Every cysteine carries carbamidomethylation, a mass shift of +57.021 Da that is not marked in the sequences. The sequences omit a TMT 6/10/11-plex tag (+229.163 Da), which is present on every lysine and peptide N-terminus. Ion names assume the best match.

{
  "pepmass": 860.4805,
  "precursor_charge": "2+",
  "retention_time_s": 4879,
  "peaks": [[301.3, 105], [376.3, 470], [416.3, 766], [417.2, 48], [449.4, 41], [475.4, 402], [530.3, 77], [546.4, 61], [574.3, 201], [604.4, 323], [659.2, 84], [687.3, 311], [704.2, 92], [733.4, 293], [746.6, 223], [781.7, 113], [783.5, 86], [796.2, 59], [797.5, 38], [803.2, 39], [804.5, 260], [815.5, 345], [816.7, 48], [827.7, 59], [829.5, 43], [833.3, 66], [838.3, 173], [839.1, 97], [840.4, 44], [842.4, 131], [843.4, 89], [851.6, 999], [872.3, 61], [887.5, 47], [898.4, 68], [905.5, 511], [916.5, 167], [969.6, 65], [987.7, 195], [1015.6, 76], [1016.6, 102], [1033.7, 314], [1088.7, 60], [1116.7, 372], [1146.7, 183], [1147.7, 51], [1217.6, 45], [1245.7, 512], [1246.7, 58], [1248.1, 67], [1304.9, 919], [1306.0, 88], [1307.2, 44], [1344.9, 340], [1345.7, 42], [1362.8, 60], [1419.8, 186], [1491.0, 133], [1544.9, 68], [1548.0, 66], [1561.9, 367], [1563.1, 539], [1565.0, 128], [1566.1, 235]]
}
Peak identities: {"301.3": "b1", "376.3": "y1", "416.3": "b2", "417.2": "b2 13C", "475.4": "y2", "546.4": "a4", "574.3": "b4", "604.4": "y3", "687.3": "b5", "733.4": "y4", "797.5": "b6-H2O", "804.5": "y5", "815.5": "b6", "851.6": "precursor-H2O^2", "887.5": "y6-H2O", "898.4": "b7-H2O", "905.5": "y6", "916.5": "b7", "969.6": "b8-H2O", "987.7": "b8", "1015.6": "y7-H2O", "1016.6": "y7-NH3", "1033.7": "y7", "1088.7": "a9", "1116.7": "b9", "1146.7": "y8", "1147.7": "y8 13C", "1217.6": "a10", "1245.7": "b10", "1246.7": "b10 13C", "1304.9": "y10", "1306.0": "y10 13C", "1344.9": "b11", "1345.7": "b11 13C", "1419.8": "y11"}
Proposed peptide: ADGTLQTAEEVK 99%
Modifications: only the fixed ones; Calculated monoisotopic mass: 1718.9456 Da; Explained intensity: 73%; Cleavages seen: 10 of 11; Source protein: Integral membrane protein (PAPYR_4667, A0ABQ8ULN5); Protein positions: 63-74; Species: Paratrimastix pyriformis; Precursor neutral mass: 1718.946 Da; Cleavage: one end was not made by the enzyme

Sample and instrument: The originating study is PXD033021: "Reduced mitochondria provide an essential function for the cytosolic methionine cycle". Sample source (organism): Paratrimastix pyriformis. Experimental condition: material: cells; tmt channels: differential centrifugation subcellular fractions (LOPIT). Digest: trypsin. Instrument and fragmentation method: Orbitrap Fusion, CID. Fragment m/z values are accurate only to about 0.5.